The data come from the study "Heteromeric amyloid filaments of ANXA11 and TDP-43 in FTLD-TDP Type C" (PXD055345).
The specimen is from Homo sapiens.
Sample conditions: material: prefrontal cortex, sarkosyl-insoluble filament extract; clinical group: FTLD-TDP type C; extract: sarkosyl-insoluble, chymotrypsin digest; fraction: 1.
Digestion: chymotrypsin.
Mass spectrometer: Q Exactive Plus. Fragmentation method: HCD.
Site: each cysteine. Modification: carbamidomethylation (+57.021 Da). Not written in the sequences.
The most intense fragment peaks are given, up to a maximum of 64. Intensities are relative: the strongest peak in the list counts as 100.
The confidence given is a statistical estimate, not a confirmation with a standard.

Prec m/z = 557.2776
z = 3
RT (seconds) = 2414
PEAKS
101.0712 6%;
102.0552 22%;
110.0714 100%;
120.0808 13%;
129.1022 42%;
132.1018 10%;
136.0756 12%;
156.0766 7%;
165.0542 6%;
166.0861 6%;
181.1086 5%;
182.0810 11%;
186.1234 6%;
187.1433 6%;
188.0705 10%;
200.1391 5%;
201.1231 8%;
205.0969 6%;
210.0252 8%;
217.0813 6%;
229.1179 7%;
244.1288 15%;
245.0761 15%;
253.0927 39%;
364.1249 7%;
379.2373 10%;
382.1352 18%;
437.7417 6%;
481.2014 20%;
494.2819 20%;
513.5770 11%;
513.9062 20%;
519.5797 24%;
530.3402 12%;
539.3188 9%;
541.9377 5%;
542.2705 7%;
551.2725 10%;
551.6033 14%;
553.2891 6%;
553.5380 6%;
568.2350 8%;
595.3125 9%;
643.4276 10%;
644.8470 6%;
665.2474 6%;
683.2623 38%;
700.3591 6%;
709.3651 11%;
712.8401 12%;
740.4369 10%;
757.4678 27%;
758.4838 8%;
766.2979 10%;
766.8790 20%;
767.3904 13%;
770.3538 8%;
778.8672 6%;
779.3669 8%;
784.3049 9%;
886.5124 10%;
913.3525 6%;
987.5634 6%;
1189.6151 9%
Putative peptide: HDEVSDTENIRKNL
Confidence: almost certain
Other contenders: nothing close
Theoretical neutral mass: 1668.8067 Da
Bond coverage: 12 of 13
Neutral mass: 1668.811 Da
Termini: one end was not made by the enzyme
Stretches of unproven order: R11-K12
Assignments:
102.0552	imm E
110.0714	imm H
132.1018	y1
217.0813	int. DT
229.1179	y2-NH3
245.0761	int. DE
253.0927	b2
364.1249	b3-H2O
379.2373	y6(2+)
382.1352	b3
481.2014	b4
494.2819	y8(2+)
530.3402	y4
551.2725	prec-H2O(3+)
551.6033	prec-NH3(3+)
568.2350	b5
595.3125	y10(2+)
643.4276	y5
644.8470	y11(2+)
665.2474	b6-H2O
683.2623	b6
700.3591	y12-H2O(2+)
709.3651	y12(2+)
712.8401	b12(2+)
740.4369	y6-NH3
757.4678	y6
766.2979	b7-H2O
766.8790	y13(2+)
784.3049	b7
886.5124	y7
913.3525	b8
987.5634	y8
1189.6151	y10